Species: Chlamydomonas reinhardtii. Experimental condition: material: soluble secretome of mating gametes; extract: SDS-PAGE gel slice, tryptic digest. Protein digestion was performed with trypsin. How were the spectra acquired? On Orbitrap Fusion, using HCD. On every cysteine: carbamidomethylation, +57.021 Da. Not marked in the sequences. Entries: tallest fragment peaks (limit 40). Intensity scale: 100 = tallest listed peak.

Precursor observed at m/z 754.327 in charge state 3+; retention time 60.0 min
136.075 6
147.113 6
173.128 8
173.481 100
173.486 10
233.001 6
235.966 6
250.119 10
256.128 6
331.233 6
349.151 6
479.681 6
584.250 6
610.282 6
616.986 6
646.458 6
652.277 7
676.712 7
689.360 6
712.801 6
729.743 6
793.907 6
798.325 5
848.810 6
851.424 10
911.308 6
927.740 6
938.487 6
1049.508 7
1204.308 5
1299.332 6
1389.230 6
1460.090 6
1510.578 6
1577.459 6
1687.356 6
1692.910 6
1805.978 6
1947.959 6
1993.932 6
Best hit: NYAGM[+15.9949]VQEDQEEGNDAYALK, probability 0.90
Elemental formula: C94H141N25O38S
Theoretical neutral mass: 2259.9590 Da
Share of listed intensity explained: 16%
Backbone bonds with an ion: 5 of 19
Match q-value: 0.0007
Order not fixed by the main ion series: N1-A3, G4-V6, Q7-E12, G13-Y17, A18-L19
Fragment annotation: 136.075: Y immonium | 147.113: y1 | 250.119: a2 | 331.233: y3 | 349.151: b3 | 610.282: y11-H2O²⁺ | 652.277: b6 | 851.424: y8